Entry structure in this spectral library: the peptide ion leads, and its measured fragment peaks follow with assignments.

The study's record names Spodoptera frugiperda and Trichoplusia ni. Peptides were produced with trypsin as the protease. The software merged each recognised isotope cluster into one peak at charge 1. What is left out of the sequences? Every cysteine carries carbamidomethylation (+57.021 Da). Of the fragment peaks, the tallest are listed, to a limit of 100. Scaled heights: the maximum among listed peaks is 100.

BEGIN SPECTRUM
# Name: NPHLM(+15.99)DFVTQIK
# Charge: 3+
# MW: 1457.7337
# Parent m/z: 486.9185
120.0728:4
120.0810:69 "Imm-F"
129.1023:6 "y1-H2O+"
130.0864:5 "y1-NH3+"
131.0823:2
131.2633:2
136.0758:7
139.1208:3
143.0817:3
147.1131:7 "y1+"
147.3896:3
147.3969:9
155.1180:3
159.0913:10
170.0599:4
174.0592:4
175.1197:3
178.2331:9
183.1130:4
194.3187:3
195.0770:3 "b2-NH3+"
197.1288:3
215.1365:4
230.1138:27 "internal-TQ"
233.6809:3
235.1131:4
235.1579:3
251.1506:5 "internal-HL"
260.1973:23 "y2+"
278.0771:5
290.1304:5
305.1437:6 "b5++"
311.1706:6
315.1086:6
343.1984:5 "internal-TQI"
349.1599:5 "b3+"
371.2350:5
388.2589:5 "y3+"
422.1927:4
422.6895:5
445.2232:4 "b4-NH3+"
449.2177:6
462.2425:6 "b4+"
478.7510:7
489.3039:100 "y4+"
513.2123:30 "internal-HLM(+15.99)D"
524.1903:4
535.0952:3
588.3716:82 "y5+"
610.2640:13 "internal-PHLM(+15.99)D"
648.2462:7
656.3965:13
660.2916:4
673.3576:4
690.2665:4
707.2911:6 "b6-NH3+"
724.3091:41 "b6+"
735.4337:6 "y6+"
787.4389:11
807.3780:4 "b7-CH4SO+"
871.3756:5 "b7+"
END SPECTRUM
How sure: 99%

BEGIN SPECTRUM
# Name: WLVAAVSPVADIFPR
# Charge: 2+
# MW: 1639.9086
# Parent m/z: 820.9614
120.0811:1 "Imm-F"
127.0859:1
130.0656:3
134.0091:1
143.1183:2 "internal-VA-CO"
159.0919:14 "Imm-W"
169.1322:2
171.1133:3 "internal-VA"
175.1190:3 "y1+"
178.2092:5
183.1492:1
187.0871:2
193.3192:1
198.1283:1
198.3981:1
200.1425:3
213.1608:2 "internal-LV"
227.1544:3
229.1191:1 "internal-DI"
242.1501:7 "internal-VAA"
255.1484:15 "y2-NH3+"
272.1758:54 "y2+"
284.1615:2 "internal-VSP"
284.1983:6 "internal-LVA"
300.1708:51 "b2+"
329.1592:6
355.2337:6 "internal-LVAA"
357.1943:2
371.2099:2
399.2402:12 "b3+"
419.2359:3
428.2310:5
442.2479:6
470.2793:3 "b4+"
496.2885:3
532.3260:29 "y4+"
541.3184:10 "b5+"
615.3477:2
718.3859:5 "y6+"
817.4637:3 "y7+"
869.4526:11
914.5113:66 "y8+"
971.5197:2
1001.5439:100 "y9+"
1100.6107:63 "y10+"
1168.6018:2
1171.6490:53 "y11+"
1242.6832:80 "y12+"
1341.7548:57 "y13+"
1454.8373:2 "y14+"
END SPECTRUM
How sure: 99%